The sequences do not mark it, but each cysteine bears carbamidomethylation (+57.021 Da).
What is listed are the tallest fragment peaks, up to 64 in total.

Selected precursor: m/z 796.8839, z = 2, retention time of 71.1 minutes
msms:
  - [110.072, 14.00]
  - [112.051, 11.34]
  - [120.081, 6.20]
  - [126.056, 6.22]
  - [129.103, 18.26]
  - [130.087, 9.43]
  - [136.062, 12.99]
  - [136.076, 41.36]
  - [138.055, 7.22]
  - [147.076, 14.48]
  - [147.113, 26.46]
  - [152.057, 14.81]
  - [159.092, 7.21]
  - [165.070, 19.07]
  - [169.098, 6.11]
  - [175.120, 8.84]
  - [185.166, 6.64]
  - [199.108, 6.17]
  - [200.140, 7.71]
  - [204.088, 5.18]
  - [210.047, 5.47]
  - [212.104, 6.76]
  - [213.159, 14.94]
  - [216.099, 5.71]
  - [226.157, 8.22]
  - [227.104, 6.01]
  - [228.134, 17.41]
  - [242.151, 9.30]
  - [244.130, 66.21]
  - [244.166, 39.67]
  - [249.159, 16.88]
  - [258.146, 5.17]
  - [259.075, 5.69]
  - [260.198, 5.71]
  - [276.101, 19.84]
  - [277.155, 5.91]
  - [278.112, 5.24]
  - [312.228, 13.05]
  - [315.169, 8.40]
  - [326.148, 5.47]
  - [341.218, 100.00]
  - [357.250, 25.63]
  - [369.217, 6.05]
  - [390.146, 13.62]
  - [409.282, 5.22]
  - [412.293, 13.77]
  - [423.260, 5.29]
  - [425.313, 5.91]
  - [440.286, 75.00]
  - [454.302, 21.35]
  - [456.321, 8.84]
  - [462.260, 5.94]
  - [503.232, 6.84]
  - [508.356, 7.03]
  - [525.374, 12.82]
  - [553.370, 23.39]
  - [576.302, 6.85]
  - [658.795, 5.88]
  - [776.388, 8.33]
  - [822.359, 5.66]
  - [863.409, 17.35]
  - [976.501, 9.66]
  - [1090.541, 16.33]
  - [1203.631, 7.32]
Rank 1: M(ox)QNLNLSAENSDLK
Assignment confidence: almost certain
Monoisotopic mass: 1591.7512 Da | Precursor mass error: +1.3 ppm | Intensity explained: 20% | Bonds covered: 10 of 13 | Protein match: Transmembrane protein (CELE_F22E5.9, O16705) | Protein's organism: Caenorhabditis elegans | Neutral mass: 1591.753 Da | Residues the ladder does not order: M1-Q2, A8-E9, S11-D12
Matched peaks: 129.103: y1-18; 130.087: y1-17; 147.113: y1; 212.104: b2-64; 259.075: b2-17; 260.198: y2; 276.101: b2; 326.148: b3-64; 390.146: b3; 462.260: y4; 503.232: b4; 576.302: y5; 776.388: y7; 863.409: y8; 976.501: y9; 1090.541: y10; 1203.631: y11

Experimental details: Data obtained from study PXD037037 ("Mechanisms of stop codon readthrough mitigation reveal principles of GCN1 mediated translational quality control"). The study covers Caenorhabditis elegans and Homo sapiens. The digest was prepared with trypsin. The measurements used Q Exactive HF as the mass spectrometer and HCD for fragmentation.